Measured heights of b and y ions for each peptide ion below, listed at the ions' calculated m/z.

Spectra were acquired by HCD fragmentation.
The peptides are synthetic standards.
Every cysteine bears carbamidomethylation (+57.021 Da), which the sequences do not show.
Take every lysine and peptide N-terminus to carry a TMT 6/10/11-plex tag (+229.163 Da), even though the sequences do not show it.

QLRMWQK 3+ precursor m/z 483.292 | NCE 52
314.2106 13 b3^2
358.2288 100 b1
376.2757 41 y1
379.7309 1 b4^2
471.3128 29 b2
504.3343 20 y2
627.4139 1 b3
690.4136 5 y3
821.4541 1 y4

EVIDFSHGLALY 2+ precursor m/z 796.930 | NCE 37
295.1652 2 y2
359.2128 5 b1
458.2812 6 b2
529.2794 25 b7^2
557.7902 100 b8^2
571.3653 6 b3
614.3322 20 b9^2
649.8508 15 b10^2
673.3668 1 y6
686.3922 34 b4
833.4606 19 b5
920.4927 47 b6
1057.5516 1 b7
1114.5730 1 b8

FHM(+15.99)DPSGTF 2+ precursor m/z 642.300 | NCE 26
166.0863 9 y1
267.1339 12 y2
324.1554 2 y3
377.2386 5 b1
388.6836 46 b4^2
437.2100 13 b5^2
480.7260 37 b6^2
508.2402 51 y5
509.2367 49 b7^2
514.2975 23 b2
559.7606 66 b8^2
623.2672 7 y6
661.3329 20 b3
770.3026 2 y7
776.3599 100 b4
873.4127 4 b5
907.3615 1 y8
960.4446 8 b6
1017.4661 14 b7
1118.5138 2 b8

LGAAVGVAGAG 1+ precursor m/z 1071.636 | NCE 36
147.0764 1 y2
275.1350 2 y4
343.2543 26 b1
400.2757 29 b2
471.3128 73 b3
542.3500 100 b4
641.4184 37 b5
698.4398 64 b6
797.5082 21 b7
868.5453 10 b8
925.5668 6 b9
996.6039 2 b10

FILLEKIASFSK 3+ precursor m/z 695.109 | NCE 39
376.2757 32 y1
377.2386 98 b1
463.3078 41 y2
490.3227 76 b2
601.8993 100 b6^2
603.4067 57 b3
610.3762 31 y3
619.8973 52 y7^2
658.4413 64 b7^2
684.4186 33 y8^2
693.9599 59 b8^2
697.4082 73 y4
716.4908 31 b4
737.4759 25 b9^2
740.9606 39 y9^2
768.4453 80 y5
797.5026 55 y10^2
811.0101 9 b10^2
845.5334 35 b5
854.0447 44 y11^2
881.5294 34 y6
1238.7872 3 y7
1367.8298 2 y8

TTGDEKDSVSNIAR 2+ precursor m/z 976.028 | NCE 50
175.1190 100 y1
246.1561 18 y2
331.2179 35 b1
359.2401 13 y3
432.2656 13 b2
473.2831 18 y4
489.2870 9 b3
560.3151 14 y5
603.3243 12 b7^2
604.3140 63 b4
659.3835 8 y6
733.3566 11 b5
746.4155 43 y7
861.4424 6 y8

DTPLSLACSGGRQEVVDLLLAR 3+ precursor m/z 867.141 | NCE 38
175.1190 45 y1
246.1561 9 y2
345.1971 45 b1
359.2401 9 y3
446.2448 32 b2
472.3242 5 y4
585.4083 86 y5
656.3817 14 b4
700.4352 9 y6
722.8745 9 b12^2
743.4137 23 b5
756.9283 5 y14^2
799.5036 9 y7
851.4250 18 b14^2
856.4977 9 b6
872.4622 5 y16^2
898.5720 14 y8
900.9592 9 b15^2
927.5349 18 b7
950.4934 5 b16^2
972.5202 9 y18^2
1008.0069 100 b17^2
1027.6146 9 y9
1064.5490 18 b18^2
1077.5886 32 y20^2
1121.0909 18 b19^2
1128.1124 32 y21^2
1155.6732 9 y10
1177.6329 9 b20^2
1213.1516 5 b21^2

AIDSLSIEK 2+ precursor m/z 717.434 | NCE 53
301.2073 100 b1
376.2757 21 y1
414.2914 20 b2
505.3183 9 y2
529.3184 72 b3
616.3503 25 b4
618.4024 2 y3
705.4344 3 y4
729.4344 6 b5
816.4664 4 b6

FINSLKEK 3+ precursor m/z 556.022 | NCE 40
376.2757 96 y1
377.2386 100 b1
431.7917 15 y3^2
488.3338 17 y4^2
490.3227 44 b2
505.3183 52 y2
531.8498 28 y5^2
581.3734 21 b6^2
588.8713 49 y6^2
604.3656 36 b3
645.4133 66 y7^2
691.3976 37 b4
804.4817 25 b5
862.5762 17 y3
975.6603 10 y4
1062.6923 11 y5
1176.7352 14 y6
1289.8193 5 y7

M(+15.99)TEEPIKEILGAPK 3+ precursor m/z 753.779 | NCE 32
376.2757 73 y1
377.2056 5 b1
473.3285 100 y2
544.3656 16 y3
601.3871 77 y4
607.2959 6 b3
652.3702 18 b7^2
657.4315 23 y8^2
714.4711 55 y5
716.8915 43 b8^2
736.3385 16 b4
762.4999 56 y10^2
773.4336 53 b9^2
827.0212 27 y11^2
829.9756 49 b10^2
858.4863 21 b11^2
891.5425 41 y12^2
894.0049 36 b12^2
942.0663 28 y13^2
942.5312 31 b13^2
956.5978 17 y7